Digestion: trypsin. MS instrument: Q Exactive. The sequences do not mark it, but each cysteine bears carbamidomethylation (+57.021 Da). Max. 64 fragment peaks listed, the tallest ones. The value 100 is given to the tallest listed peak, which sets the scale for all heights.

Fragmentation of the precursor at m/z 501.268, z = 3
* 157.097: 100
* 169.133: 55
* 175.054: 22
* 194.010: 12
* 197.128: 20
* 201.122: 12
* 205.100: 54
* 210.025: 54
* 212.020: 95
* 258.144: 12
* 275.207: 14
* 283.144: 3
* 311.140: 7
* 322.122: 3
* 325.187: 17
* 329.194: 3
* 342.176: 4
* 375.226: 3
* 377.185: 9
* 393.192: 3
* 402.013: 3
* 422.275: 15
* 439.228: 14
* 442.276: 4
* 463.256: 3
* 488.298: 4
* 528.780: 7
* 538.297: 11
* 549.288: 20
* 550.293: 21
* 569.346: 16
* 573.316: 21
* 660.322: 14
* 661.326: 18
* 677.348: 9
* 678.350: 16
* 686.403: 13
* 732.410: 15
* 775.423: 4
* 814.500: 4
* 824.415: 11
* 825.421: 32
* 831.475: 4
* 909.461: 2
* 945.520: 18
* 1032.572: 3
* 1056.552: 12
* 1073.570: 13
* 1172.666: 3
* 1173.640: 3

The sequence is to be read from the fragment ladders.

Neutral precursor mass: 1500.782 Da, from m/z 501.268 at charge 3+.

y ions in order from the C-terminus, measured from water plus a proton (19.018):
y2 275.207: +256.189 = perhaps K + K
y3 422.275: +147.068 = F
y4 569.346: +147.071 = F
y5 732.410: +163.064 = Y
y6 831.475: +99.065 = V
y7 945.520: +114.045 = N
y8 1073.570: +128.050 = Q
Gap between the last y ion and the whole peptide (MH+): 428.22 = a gap that this step does not resolve

Result: [428.22]QNVYFF[256.189], incomplete where a mass is shown.

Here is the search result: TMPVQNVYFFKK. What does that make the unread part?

- TMPV: calculated 428.209, observed 428.22
- KK: calculated 256.190, observed 256.189
Calculated mass 1500.780 Da; observed 1500.782 Da.

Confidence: 0.99
Annotation: 205.100 a2 | 945.520 y7 | 325.187 internal-PVQ | 678.350 b11^2 | 569.346 y4 | 732.410 y5 | 422.275 y3 | 275.207 y2 | 439.228 internal-PVQN | 1073.570 y8 | 1056.552 y8-NH3 | 538.297 internal-PVQNV | 377.185 internal-NVY | 528.780 y8-NH3^2 | 831.475 y6 | 342.176 internal-VQN | 1172.666 y9